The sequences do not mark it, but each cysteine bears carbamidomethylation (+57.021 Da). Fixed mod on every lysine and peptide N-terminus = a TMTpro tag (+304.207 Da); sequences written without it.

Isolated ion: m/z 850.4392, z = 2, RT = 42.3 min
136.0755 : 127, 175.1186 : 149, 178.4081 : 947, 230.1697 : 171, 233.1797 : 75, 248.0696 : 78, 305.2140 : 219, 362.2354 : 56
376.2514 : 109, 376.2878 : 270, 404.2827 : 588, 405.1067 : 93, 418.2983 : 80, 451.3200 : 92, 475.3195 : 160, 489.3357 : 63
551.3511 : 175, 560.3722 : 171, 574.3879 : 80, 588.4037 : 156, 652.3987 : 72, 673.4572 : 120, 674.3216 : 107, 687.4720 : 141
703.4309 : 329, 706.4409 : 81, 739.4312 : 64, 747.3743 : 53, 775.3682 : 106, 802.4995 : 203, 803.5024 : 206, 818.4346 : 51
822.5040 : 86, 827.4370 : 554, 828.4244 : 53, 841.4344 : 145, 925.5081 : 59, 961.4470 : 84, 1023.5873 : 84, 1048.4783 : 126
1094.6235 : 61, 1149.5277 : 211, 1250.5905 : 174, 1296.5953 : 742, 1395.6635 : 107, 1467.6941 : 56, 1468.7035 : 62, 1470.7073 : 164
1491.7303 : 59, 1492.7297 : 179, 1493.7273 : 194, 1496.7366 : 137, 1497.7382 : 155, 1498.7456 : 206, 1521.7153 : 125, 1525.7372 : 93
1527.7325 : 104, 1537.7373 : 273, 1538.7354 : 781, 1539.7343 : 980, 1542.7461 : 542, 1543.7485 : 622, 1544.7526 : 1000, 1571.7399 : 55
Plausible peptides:
- VFTSWTGGGAAAS[Formyl]R - 0.80
- anything else - 0.20
Peak annotations:
mz,ion
175.1186,y1
305.2140,intact tag
376.2878,a1
404.2827,b1
551.3511,b2
652.3987,b3
674.3216,y8
739.4312,b4
775.3682,y9
841.4344,precursor-H2O^2+
925.5081,b5
961.4470,y10
1048.4783,y11
1149.5277,y12
1296.5953,y13

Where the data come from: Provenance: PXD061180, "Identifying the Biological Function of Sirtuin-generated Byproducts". Sample origin: Homo sapiens. The peptides result from digestion with trypsin. Fragmentation by HCD; spectra measured on Orbitrap Fusion Lumos.